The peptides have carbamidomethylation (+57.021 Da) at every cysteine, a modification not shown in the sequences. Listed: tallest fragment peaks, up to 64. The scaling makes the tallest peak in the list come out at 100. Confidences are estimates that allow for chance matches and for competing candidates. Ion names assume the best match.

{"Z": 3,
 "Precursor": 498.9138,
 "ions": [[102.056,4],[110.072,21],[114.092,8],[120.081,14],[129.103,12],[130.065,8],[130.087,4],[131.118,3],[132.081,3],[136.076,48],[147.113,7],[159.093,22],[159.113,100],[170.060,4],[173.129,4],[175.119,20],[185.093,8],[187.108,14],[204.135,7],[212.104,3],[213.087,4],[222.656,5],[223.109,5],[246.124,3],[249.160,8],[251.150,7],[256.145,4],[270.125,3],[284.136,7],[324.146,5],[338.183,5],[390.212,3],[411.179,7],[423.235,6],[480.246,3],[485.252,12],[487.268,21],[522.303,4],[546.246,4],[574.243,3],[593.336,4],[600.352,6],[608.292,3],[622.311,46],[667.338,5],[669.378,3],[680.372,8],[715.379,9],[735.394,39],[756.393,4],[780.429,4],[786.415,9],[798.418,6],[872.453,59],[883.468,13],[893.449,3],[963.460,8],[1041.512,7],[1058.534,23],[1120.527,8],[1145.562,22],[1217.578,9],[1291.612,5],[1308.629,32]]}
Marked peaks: y1 = 175.119; y2 = 338.183; y3 = 485.252; y4 = 622.311; y5 = 735.394; y6 = 872.453; y7 = 1058.534; y8 = 1145.562; y9 = 1308.629; b2 = 187.108; y7-NH3 = 1041.512; y9-NH3 = 1291.612; a2 = 159.113; HL internal = 251.150; WH internal = 324.146; SWH internal = 411.179; YSWH internal = 574.243; H immonium = 110.072; F immonium = 120.081; Y immonium = 136.076; W immonium = 159.093
Proposed sequence: SVYSWHLHFYR (99%)
Modifications: none
Formula: C73H95N19O16
Calculated monoisotopic mass: 1493.7204 Da
Share of listed intensity explained: 66%
Protein: Eukaryotic translation initiation factor 3 subunit 7-like protein (Tb06.26G9.950, Q587A3)
Protein's organism: Trypanosoma brucei
Observed mass: 1493.720 Da

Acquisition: The material is from Trypanosoma brucei. Recorded for this sample: material: cells; time: bloodstream form. Proteolysis was carried out with trypsin. Spectra were acquired on Q Exactive. Where isotope peaks gave a fragment's charge, it was converted to its singly charged m/z.